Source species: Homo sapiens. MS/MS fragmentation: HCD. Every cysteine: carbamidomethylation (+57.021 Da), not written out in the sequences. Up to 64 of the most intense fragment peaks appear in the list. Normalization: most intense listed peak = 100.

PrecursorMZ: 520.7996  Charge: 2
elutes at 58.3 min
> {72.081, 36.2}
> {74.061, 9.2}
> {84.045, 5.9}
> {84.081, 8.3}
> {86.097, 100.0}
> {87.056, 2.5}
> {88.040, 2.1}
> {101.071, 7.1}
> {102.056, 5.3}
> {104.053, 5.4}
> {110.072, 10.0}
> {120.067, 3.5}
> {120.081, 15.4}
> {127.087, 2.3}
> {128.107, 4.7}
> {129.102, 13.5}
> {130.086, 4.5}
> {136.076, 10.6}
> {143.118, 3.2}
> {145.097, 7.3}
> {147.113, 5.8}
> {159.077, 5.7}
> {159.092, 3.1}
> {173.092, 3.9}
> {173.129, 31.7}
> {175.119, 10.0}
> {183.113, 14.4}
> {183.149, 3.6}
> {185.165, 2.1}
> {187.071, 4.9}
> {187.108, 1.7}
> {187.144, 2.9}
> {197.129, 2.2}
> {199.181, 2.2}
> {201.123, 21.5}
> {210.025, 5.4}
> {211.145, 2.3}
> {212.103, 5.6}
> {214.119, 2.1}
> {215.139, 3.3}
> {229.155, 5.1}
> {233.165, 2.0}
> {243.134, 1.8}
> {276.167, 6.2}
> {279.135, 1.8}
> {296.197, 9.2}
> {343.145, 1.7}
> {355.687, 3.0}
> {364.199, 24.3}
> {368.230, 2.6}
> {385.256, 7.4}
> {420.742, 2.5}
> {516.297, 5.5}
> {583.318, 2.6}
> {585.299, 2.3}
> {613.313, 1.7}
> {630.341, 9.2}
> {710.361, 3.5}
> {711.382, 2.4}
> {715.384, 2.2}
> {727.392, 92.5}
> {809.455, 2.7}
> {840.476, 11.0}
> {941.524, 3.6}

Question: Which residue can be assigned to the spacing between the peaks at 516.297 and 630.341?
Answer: The spacing comes out at 114.044. That corresponds to asparagine (N), residue mass 114.043.

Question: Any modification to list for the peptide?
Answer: No, there is none to report.

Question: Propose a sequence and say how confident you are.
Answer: VTIPNMPIR (confidence 99%)

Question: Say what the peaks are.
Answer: 175.119 (y(1)); 385.256 (y(3)); 516.297 (y(4)); 630.341 (y(5)); 727.392 (y(6)); 364.199 (y(6)^2); 840.476 (y(7)); 420.742 (y(7)^2); 941.524 (y(8)); 201.123 (b(2)); 368.230 (y(3)-17); 613.313 (y(5)-17); 710.361 (y(6)-17); 355.687 (y(6)-17^2); 183.113 (b(2)-18); 296.197 (b(3)-18); 173.129 (a(2)); 183.149 (int IP-28); 187.144 (int TI-28); 197.129 (int TI-18); 211.145 (int IP); 212.103 (int PN); 215.139 (int TI); 343.145 (int PNM); 72.081 (immonium V); 74.061 (immonium T); 86.097 (immonium L/I); 87.056 (immonium N); 104.053 (immonium M)